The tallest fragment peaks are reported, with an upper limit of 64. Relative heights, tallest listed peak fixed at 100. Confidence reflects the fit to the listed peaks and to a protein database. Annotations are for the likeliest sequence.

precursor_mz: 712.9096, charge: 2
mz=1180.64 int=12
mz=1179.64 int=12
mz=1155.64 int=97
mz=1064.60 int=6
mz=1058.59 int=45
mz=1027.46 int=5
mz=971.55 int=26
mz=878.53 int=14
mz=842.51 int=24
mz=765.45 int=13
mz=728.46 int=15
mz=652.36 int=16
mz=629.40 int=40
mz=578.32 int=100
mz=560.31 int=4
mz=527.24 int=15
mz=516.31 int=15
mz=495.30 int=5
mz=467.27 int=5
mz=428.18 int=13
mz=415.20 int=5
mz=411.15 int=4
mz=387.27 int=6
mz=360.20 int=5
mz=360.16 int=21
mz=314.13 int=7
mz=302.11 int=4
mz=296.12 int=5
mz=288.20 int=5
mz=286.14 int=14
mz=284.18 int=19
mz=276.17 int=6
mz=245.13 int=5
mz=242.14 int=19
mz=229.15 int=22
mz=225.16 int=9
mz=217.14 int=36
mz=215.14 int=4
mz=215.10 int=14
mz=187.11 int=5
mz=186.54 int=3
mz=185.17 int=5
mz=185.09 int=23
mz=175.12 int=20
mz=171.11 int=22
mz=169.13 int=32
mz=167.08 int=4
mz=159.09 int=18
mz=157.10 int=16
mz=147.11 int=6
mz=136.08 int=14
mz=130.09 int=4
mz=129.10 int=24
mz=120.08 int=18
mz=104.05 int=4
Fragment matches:
175.12 y1 +R
288.20 y2 +L
387.27 y3 +V
516.31 y4 +E
629.40 y5 +L
728.46 y6 +V
842.51 y7 +N
971.55 y8 +E
1058.59 y9 +S
1155.64 y10 +P
578.32 y10^2
171.11 b2 +LG
129.10 int. GV-CO
157.10 int. GV
167.08 int. PS-H2O
185.09 int. PS
296.12 int. PSE-H2O
314.13 int. PSE
428.18 int. PSEN
527.24 int. PSENV
Possible peptides:
1. LGVPSENVLEVLR, 99%
Molecular formula: C63H109N17O20 | Theoretical neutral mass: 1423.8035 Da | From protein: Protein FrzA (frzA, P43498) | Position in protein: 27-39 | Stretches of unproven order: L1-G2

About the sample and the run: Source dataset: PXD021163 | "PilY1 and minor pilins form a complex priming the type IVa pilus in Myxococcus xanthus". The sample material stems from Myxococcus xanthus DK 1622. Sample conditions: strain: DK1622 derivative. Digestion protease: trypsin. Instrument = Q Exactive.